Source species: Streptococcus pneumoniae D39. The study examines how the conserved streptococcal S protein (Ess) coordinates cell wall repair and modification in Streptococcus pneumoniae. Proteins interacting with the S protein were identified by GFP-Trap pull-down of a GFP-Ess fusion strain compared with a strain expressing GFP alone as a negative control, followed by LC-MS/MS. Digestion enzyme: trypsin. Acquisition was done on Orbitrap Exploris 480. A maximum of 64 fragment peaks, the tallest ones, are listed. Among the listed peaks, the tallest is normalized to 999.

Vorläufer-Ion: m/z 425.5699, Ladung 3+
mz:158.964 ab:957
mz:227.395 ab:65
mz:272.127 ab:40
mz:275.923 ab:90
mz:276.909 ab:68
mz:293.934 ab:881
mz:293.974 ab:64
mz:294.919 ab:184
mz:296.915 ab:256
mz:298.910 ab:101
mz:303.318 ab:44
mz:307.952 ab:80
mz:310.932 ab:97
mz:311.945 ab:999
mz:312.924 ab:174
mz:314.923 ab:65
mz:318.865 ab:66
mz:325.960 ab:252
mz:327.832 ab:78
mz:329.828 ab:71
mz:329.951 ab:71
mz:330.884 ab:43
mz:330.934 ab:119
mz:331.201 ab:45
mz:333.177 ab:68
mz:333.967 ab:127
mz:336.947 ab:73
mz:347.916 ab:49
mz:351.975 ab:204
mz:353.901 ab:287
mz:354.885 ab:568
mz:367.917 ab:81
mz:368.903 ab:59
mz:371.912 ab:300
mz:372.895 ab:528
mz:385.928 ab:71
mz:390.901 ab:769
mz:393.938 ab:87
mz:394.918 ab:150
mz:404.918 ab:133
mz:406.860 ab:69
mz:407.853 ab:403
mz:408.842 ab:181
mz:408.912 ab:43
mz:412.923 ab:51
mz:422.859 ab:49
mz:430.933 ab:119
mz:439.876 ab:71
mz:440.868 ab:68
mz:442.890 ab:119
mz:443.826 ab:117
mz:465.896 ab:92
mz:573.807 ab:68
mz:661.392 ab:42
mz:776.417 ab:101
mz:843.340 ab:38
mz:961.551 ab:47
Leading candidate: KAAEVDSLKGEK
P(correct): 0.90
Elemental formula: C54H95N15O20 | Precursor mass error: +0.1 ppm | Explained intensity: 3% | Bond coverage: 4 of 11 | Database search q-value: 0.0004 | Precursor neutral mass: 1273.688 Da | Residues whose order the peaks leave open: A2-V5, S7-K9, G10-K12
Fragment assignments:
mz:158.964 ab:957 = none
mz:227.395 ab:65 = none
mz:272.127 ab:40 = none
mz:275.923 ab:90 = none
mz:276.909 ab:68 = none
mz:293.934 ab:881 = none
mz:293.974 ab:64 = none
mz:294.919 ab:184 = none
mz:296.915 ab:256 = none
mz:298.910 ab:101 = none
mz:303.318 ab:44 = none
mz:307.952 ab:80 = none
mz:310.932 ab:97 = none
mz:311.945 ab:999 = none
mz:312.924 ab:174 = none
mz:314.923 ab:65 = none
mz:318.865 ab:66 = none
mz:325.960 ab:252 = none
mz:327.832 ab:78 = none
mz:329.828 ab:71 = none
mz:329.951 ab:71 = none
mz:330.884 ab:43 = none
mz:330.934 ab:119 = none
mz:331.201 ab:45 = y6(2+)
mz:333.177 ab:68 = y3
mz:333.967 ab:127 = none
mz:336.947 ab:73 = none
mz:347.916 ab:49 = none
mz:351.975 ab:204 = none
mz:353.901 ab:287 = none
mz:354.885 ab:568 = none
mz:367.917 ab:81 = none
mz:368.903 ab:59 = none
mz:371.912 ab:300 = none
mz:372.895 ab:528 = none
mz:385.928 ab:71 = none
mz:390.901 ab:769 = none
mz:393.938 ab:87 = none
mz:394.918 ab:150 = none
mz:404.918 ab:133 = none
mz:406.860 ab:69 = none
mz:407.853 ab:403 = none
mz:408.842 ab:181 = none
mz:408.912 ab:43 = none
mz:412.923 ab:51 = none
mz:422.859 ab:49 = none
mz:430.933 ab:119 = none
mz:439.876 ab:71 = none
mz:440.868 ab:68 = none
mz:442.890 ab:119 = none
mz:443.826 ab:117 = none
mz:465.896 ab:92 = none
mz:573.807 ab:68 = y11(2+)
mz:661.392 ab:42 = y6
mz:776.417 ab:101 = y7
mz:843.340 ab:38 = none
mz:961.551 ab:47 = none